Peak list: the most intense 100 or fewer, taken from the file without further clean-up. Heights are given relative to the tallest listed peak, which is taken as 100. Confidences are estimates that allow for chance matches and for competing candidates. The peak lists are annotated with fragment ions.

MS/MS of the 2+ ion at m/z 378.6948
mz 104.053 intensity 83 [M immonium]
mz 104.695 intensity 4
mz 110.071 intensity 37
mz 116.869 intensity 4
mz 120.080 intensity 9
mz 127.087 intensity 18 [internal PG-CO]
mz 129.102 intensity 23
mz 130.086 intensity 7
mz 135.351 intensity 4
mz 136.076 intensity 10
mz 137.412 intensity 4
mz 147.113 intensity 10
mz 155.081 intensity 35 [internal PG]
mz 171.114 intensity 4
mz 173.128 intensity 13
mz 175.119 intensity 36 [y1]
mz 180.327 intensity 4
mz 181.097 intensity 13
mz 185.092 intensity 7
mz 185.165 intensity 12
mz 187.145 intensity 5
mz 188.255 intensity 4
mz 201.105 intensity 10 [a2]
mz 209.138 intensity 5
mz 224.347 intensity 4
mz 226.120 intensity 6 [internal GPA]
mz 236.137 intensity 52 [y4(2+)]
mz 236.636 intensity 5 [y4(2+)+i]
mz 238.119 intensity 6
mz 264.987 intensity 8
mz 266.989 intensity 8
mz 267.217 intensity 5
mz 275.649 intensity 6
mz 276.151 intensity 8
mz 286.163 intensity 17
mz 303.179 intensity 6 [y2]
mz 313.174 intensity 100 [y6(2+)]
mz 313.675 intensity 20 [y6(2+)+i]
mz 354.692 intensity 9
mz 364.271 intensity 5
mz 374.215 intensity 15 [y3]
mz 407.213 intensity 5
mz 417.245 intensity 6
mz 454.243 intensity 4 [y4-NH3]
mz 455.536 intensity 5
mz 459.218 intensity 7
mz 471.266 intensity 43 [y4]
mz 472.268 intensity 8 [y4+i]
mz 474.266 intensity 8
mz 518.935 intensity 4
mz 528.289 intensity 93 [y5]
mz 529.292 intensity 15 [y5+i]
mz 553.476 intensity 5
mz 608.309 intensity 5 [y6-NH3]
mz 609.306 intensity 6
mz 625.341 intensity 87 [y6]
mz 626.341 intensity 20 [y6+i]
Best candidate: MPGPAQR
Match confidence: 0.99
Molecular formula: C31H53N11O9S
Matched intensity: 69%
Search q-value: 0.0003
From protein: Proteoglycan 4 isoform X1 (LOC106584136, A0A1S3PA95)
Protein positions: 546-552
Taxon: Salmo salar
Observed mass: 755.375 Da
Residues whose order the peaks leave open: none

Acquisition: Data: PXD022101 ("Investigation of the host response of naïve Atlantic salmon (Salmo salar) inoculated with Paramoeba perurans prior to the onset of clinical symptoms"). The sample is from Salmo salar. The sample: material: blood serum. The protease used was trypsin. Data were collected with HCD fragmentation on Q Exactive.